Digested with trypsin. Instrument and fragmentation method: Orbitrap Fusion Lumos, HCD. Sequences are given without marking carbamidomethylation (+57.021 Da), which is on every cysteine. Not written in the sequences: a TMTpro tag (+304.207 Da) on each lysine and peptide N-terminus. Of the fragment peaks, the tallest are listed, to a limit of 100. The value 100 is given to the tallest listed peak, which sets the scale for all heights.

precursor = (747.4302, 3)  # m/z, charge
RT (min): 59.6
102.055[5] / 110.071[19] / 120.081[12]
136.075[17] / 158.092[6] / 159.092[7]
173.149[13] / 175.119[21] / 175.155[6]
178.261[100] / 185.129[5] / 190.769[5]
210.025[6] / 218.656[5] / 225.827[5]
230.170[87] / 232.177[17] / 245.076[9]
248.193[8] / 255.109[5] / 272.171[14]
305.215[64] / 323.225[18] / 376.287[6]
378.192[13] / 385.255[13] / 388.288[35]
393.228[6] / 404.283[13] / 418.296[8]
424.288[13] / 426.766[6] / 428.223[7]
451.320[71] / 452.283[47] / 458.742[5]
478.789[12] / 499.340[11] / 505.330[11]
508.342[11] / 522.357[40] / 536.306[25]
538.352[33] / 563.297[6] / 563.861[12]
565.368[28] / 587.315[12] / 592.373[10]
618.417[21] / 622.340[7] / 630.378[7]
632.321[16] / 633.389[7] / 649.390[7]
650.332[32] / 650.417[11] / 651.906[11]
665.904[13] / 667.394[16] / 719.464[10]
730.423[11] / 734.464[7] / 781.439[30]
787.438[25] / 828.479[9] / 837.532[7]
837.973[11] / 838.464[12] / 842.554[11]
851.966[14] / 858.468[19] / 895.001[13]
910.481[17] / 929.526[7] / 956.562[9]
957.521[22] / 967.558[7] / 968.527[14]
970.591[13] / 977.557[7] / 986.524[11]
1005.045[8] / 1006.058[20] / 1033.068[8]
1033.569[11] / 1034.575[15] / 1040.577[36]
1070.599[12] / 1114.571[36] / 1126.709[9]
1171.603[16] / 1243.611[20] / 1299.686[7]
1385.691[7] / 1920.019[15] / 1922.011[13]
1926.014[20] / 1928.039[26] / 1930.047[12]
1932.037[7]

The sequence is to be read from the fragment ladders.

Neutral mass 2239.269 Da (precursor m/z 747.4302, 3+).

The y ions, taken from the C-terminus, build up from water plus a proton (19.018):
y1 451.320: +432.302 = K(+304.21)
y2 538.352: +87.032 = S
y3 667.394: +129.042 = E
y4 781.439: +114.045 = N
y5 910.481: +129.042 = E
y7 1114.571: +204.090 = possibly F + G
y8 1243.611: +129.040 = E
The whole peptide (MH+) lies 996.67 above the last y ion, matching an unread stretch

b series, N-terminal residue first, counted from a proton (1.007):
b1 452.283: +451.276 = F with the terminal +304.21
b2 565.368: +113.085 = L/I
b4 1126.709: +561.341 = possibly E + K(+304.21)

The complement of y 1243.611 lies 432.30 from b 565.368: K(+304.21)

Reading, N- to C-terminus: FLKE[gap 204.090]ENESK (unresolved stretches are given as masses). L stands for leucine or isoleucine, which have the same mass.

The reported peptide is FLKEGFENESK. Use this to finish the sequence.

- GF: calculated 204.090, observed 204.090
Whole peptide: calculated 2239.267 Da, measured 2239.269.

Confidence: 99%
Marked peaks:
451.320 → y1
305.215 → whole tag
452.283 → b1
1114.571 → y7
538.352 → y2
781.439 → y4
565.368 → b2
787.438 → b8++
1243.611 → y8
910.481 → y5
667.394 → y3
851.966 → b9++
895.001 → y10++
424.288 → a1
665.904 → b6++
120.081 → Imm-F
563.861 → b4++
838.464 → y9++
730.423 → b7++
499.340 → b3++
592.373 → b5++
1126.709 → b4
649.390 → y3-H2O
102.055 → Imm-E